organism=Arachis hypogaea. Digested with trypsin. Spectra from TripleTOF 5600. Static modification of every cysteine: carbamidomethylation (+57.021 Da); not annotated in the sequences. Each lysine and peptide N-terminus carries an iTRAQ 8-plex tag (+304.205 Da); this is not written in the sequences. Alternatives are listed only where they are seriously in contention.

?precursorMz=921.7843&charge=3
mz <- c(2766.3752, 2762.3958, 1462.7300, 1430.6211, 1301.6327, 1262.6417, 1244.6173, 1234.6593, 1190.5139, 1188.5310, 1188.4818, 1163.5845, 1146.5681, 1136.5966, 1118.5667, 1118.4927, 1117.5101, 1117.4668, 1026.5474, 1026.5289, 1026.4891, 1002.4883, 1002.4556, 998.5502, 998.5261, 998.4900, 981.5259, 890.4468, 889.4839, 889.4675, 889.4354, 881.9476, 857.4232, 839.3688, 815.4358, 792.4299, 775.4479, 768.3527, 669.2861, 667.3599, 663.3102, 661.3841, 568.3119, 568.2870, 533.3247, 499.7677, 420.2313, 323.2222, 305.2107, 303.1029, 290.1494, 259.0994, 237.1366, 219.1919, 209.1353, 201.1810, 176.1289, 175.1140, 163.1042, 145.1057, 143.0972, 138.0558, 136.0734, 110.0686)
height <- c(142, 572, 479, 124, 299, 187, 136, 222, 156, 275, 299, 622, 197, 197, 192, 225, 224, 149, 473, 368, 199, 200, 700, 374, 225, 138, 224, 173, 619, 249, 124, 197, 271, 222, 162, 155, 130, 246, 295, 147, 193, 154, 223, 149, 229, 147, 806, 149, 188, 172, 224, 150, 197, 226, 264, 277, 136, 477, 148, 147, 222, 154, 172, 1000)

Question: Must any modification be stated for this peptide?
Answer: Modifications to report: none.

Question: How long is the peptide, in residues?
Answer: It contains 21 residues.

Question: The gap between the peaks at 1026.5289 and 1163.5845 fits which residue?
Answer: Spacing 137.0556 -> histidine (H), residue mass 137.0589.

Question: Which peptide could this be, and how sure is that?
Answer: DLQNNHHVAEIADYAVSEYDR (99%)

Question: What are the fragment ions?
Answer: 110.07 -> Imm-H | 136.07 -> Imm-Y | 237.14 -> int. HV | 290.15 -> y2 | 305.21 -> intact tag | 420.23 -> b1 | 533.32 -> b2 | 661.38 -> b3 | 667.36 -> b9^2 | 669.29 -> y5 | 768.35 -> y6 | 889.47 -> b5 | 998.49 -> b15^2 | 998.53 -> a6 | 1002.46 -> y8 | 1026.53 -> b6 | 1117.47 -> y9 | 1146.57 -> b7-NH3 | 1163.58 -> b7 | 1188.53 -> y10 | 1234.66 -> a8 | 1262.64 -> b8 | 1430.62 -> y12 | 1462.73 -> b10

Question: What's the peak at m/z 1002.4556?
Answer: The ion at m/z 1002.4556 is y8, corresponding to the last 8 residues (YAVSEYDR), charge 1+.

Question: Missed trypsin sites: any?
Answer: Missed cleavages: none.